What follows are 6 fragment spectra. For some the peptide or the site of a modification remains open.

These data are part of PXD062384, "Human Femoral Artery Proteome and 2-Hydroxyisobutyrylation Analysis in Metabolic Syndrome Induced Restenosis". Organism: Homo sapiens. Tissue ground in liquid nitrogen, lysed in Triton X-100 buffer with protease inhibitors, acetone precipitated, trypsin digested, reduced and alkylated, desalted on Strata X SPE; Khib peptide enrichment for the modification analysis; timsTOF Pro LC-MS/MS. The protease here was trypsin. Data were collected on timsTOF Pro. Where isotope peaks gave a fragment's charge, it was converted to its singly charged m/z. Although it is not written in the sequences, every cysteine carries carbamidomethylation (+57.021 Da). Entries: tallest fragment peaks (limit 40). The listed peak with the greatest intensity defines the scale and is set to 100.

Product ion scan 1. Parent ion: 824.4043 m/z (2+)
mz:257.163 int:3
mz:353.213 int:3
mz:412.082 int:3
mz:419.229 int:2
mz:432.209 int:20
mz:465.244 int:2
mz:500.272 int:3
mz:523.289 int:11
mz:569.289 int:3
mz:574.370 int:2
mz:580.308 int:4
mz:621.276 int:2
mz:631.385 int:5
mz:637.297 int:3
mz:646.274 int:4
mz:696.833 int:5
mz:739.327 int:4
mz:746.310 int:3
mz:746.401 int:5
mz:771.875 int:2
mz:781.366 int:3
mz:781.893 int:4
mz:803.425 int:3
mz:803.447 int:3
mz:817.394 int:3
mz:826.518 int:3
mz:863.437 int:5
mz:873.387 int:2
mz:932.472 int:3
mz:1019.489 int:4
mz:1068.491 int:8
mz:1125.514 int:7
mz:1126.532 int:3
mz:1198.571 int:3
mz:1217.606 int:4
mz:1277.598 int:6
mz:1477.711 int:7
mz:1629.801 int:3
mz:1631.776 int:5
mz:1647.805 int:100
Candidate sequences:
* VASLEESEGN(+0.98)KQDLK [strong, 90%]
Mods: deamidation on N10
Intensity explained: 53%
Cleavages seen: 9 of 14
Organism: Homo sapiens
Order not shown by the fragments: V1-A2, S3-L4, K11-Q12, D13-K15
Matched peaks:
precursor: 1647.81
y13: 1477.71
y11: 1277.60
y6: 746.40
y5: 631.39
y9: 1019.49
b12^2: 637.30
b4-H2O: 353.21
y7: 803.43
b5: 500.27
y8: 932.47

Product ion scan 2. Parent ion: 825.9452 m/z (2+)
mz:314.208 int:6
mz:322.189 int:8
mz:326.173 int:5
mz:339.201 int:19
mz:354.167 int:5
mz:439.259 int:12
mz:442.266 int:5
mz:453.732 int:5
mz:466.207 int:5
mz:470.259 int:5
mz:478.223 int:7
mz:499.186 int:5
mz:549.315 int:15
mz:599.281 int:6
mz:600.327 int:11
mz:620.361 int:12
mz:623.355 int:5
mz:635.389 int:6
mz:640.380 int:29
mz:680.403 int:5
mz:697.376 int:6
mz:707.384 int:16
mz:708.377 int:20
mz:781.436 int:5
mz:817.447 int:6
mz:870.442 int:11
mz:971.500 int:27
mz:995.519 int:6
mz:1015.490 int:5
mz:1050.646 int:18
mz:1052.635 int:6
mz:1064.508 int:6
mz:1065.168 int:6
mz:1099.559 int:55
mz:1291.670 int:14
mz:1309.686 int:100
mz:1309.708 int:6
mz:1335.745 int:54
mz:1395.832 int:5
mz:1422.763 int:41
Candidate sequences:
* IN(+0.98)LPIQTYSALNFR [strong, 95%]
Mods: deamidation on N2
Intensity explained: 61%
Cleavages seen: 10 of 13
Organism: Homo sapiens
Order not shown by the fragments: I1-N2, L11-N12, F13-R14
Matched peaks:
y11: 1309.69
y9: 1099.56
y12: 1422.76
y8: 971.50
int(PIQ): 339.20
y6: 707.38
y4: 549.32
y11-H2O: 1291.67
y5: 620.36
b4: 439.26
y7: 870.44
y2: 322.19
precursor-NH3^2: 817.45
a3: 314.21
b6: 680.40
int(N(+0.98)LP): 326.17
b7: 781.44

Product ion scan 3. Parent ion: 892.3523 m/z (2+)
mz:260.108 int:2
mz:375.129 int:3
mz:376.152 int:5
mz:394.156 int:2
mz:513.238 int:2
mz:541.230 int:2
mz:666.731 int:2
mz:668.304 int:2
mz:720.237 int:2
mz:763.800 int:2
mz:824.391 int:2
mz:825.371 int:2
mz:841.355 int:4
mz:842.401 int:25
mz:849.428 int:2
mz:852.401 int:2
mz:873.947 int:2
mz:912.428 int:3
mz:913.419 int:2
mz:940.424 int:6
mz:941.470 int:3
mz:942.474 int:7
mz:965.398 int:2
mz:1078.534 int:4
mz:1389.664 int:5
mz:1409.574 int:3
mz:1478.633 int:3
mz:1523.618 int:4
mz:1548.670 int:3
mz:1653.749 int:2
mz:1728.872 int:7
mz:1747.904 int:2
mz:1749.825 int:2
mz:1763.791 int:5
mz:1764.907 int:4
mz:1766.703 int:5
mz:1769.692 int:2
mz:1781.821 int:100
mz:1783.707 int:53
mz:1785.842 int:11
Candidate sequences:
* CVN(+0.98)GQCVCHEGFMGK [weak, 60%]
Matched peaks:
precursor: 1783.71
y12: 1409.57
b3: 375.13
y6: 668.30
y8: 965.40
b6: 720.24
b2: 260.11

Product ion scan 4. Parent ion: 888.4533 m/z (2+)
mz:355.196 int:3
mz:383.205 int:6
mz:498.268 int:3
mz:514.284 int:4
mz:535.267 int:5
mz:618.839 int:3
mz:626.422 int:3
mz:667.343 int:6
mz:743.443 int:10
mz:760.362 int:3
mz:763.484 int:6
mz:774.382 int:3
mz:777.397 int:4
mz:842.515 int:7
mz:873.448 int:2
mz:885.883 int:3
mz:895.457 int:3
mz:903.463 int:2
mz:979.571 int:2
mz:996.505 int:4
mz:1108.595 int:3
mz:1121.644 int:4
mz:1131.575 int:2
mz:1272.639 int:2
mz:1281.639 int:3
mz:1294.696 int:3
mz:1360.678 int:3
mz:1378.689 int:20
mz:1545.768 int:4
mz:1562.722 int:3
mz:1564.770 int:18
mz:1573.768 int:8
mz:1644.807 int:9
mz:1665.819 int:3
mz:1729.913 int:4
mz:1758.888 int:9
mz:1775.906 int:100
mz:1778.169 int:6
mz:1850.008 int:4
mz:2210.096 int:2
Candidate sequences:
* KFDLGQDVIDFTGHAL [strong, 90%]
Mods: none
Intensity explained: 48%
Cleavages seen: 7 of 15
Order not shown by the fragments: K1-L4, G5-V8, T12-H14
Matched peaks:
precursor: 1775.91
b15: 1644.81
b14: 1573.77
y10-H2O^2: 535.27
a14: 1545.77
y5: 498.27
y7: 760.36
y12: 1272.64
b8: 903.46
b10: 1131.58
y8: 873.45

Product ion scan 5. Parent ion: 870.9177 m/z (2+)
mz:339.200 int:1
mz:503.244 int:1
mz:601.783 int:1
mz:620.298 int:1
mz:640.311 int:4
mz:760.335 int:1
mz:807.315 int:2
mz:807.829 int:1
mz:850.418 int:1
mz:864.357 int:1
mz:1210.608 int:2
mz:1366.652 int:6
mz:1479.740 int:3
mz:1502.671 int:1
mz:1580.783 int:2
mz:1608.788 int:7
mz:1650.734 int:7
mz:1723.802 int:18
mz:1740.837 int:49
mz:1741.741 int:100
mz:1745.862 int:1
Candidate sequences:
* KINESTQNWHQLEN [strong, 90%]
Mods: none
Intensity explained: 35%
Cleavages seen: 5 of 13
Organism: Homo sapiens
Order not shown by the fragments: K1-W9
Matched peaks:
precursor: 1740.84
b13: 1608.79
b11: 1366.65
y5: 640.31
b12: 1479.74
a13: 1580.78
b3-NH3: 339.20
y4: 503.24

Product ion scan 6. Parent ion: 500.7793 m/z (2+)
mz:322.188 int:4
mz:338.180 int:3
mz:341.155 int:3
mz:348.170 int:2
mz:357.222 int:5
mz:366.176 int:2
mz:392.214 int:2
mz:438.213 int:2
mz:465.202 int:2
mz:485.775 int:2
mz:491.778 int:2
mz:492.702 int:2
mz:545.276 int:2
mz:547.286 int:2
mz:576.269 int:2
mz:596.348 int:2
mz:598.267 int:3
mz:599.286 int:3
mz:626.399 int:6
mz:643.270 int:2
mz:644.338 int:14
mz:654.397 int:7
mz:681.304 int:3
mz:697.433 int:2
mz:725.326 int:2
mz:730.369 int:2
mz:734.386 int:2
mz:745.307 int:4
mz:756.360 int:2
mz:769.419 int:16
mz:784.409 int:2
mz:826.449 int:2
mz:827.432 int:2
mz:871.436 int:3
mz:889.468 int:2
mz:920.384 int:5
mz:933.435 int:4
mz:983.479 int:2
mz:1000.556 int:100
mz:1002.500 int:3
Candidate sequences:
* SLRPSLN(+0.98)GR [very strong, 99%]
Mods: deamidation on N7
Intensity explained: 68%
Cleavages seen: 5 of 8
Organism: Homo sapiens
Order not shown by the fragments: S1-R3, S5-L6
Matched peaks:
precursor: 1000.56
b7: 769.42
y6: 644.34
b6: 654.40
a6: 626.40
b3: 357.22
y7-NH3^2: 392.21
y5: 547.29
b8: 826.45
precursor-H2O^2: 491.78